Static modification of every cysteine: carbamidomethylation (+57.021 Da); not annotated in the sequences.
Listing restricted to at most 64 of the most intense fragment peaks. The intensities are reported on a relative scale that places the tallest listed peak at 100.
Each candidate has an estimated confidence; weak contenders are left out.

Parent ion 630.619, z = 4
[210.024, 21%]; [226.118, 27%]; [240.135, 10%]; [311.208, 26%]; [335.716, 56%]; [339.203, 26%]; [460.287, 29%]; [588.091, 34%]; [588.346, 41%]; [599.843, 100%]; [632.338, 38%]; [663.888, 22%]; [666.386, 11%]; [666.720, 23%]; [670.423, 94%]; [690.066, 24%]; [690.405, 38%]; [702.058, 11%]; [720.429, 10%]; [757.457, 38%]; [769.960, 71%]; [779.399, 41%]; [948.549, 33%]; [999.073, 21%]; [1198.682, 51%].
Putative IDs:
1. LGPALATGNSVVLKPSEKSPLTAIR, probability 0.90
Modifications: none | Calculated monoisotopic mass: 2518.4483 Da | Explained intensity: 86% | Cleavages seen: 12 of 24 | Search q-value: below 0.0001 | Source protein: 4-guanidinobutyraldehyde dehydrogenase (kauB, Q88CA3) | Protein positions: 178-202 | Order not fixed by the main ion series: L1-G2, P3-A4, G8-V11, P15-K18, P20-L21, T22-R25
Annotation: 226.12 GPA internal | 311.21 a4 | 335.72 y6²⁺ | 339.20 b4 | 460.29 y4 | 588.09 y23⁴⁺ | 588.35 b18³⁺ | 599.84 y11²⁺ | 663.89 y12²⁺ | 666.39 y19³⁺ | 666.72 y19³⁺ iso1 | 670.42 y6 | 690.07 y20³⁺ | 690.41 y20³⁺ iso1 | 720.43 y13²⁺ | 757.46 y7 | 769.96 y14²⁺ | 948.55 y18²⁺ | 999.07 y19²⁺ | 1198.68 y11

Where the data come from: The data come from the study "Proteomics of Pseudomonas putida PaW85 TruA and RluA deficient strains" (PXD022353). The sample was obtained from Pseudomonas putida KT2440. Conditions of this sample: strain: PaW85 (KT2440 isogenic); material: whole cells; genotype: rluA deletion; medium: M9 glucose + casamino acids; time: mid-log phase. The digest was prepared with trypsin. Mass spectrometer used: LTQ Orbitrap XL.